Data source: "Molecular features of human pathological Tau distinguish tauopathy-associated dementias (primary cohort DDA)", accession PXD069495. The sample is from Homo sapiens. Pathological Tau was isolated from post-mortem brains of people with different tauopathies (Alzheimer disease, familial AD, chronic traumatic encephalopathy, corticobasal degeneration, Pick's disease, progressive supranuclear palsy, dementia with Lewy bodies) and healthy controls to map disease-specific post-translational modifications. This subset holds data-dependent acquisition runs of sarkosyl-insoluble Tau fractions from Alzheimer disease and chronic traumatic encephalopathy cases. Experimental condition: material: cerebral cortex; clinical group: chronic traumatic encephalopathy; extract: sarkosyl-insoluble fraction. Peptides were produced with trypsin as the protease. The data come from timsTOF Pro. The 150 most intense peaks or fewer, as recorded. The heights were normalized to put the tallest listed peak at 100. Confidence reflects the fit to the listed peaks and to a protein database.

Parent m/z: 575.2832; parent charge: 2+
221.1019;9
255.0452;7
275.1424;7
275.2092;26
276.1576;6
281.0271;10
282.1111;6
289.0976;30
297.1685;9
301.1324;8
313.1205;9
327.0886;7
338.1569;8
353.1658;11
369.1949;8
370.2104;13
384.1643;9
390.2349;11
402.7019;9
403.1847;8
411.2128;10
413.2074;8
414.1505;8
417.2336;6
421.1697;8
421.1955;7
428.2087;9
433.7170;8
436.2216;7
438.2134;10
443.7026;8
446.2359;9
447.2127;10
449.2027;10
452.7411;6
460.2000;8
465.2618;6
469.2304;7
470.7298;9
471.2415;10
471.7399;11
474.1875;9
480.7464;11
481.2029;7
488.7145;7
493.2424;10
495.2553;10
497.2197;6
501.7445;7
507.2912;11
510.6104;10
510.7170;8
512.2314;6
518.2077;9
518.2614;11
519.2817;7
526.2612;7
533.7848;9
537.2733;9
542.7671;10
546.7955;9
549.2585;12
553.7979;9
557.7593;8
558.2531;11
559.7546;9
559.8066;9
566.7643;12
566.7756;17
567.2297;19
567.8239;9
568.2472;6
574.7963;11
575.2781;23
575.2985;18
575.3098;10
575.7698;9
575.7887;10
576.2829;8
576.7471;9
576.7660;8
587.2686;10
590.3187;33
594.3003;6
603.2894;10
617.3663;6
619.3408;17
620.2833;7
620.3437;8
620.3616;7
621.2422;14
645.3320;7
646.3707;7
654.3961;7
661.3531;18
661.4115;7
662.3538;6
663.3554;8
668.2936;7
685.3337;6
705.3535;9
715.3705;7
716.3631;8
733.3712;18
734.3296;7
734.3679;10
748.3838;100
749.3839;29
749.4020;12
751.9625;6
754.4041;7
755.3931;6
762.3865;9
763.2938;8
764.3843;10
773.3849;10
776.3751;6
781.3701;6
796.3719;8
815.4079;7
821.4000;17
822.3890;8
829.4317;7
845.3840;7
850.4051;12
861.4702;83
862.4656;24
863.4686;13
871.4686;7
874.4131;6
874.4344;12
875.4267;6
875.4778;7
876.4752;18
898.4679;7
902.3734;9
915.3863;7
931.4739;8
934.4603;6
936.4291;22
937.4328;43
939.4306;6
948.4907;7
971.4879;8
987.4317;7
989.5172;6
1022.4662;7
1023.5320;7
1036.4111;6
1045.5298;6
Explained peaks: 275.2092 is y2, 390.2349 is y3, 519.2817 is y4, 590.3187 is y5, 661.3531 is y6, 748.3838 is y7, 861.4702 is y8, 518.2614 is y9^2, 289.0976 is b2, 566.7643 is p-NH3^2, 662.3538 is y6 M+1, 749.3839 is y7 M+1, 862.4656 is y8 M+1, 863.4686 is y8 M+2
Proposed peptides:
  NC(+71.04)LSAAEDKK (prob. 99%)
Calculated monoisotopic mass: 1148.5496 Da | Precursor mass error: +2.0 ppm | Intensity explained: 24% | Cleavages seen: 8 of 9 | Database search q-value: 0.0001 | Protein match: Core histone macro-H2A.2 (MACROH2A2, Q9P0M6) | Location: 296-305 | Measured neutral mass: 1148.552 Da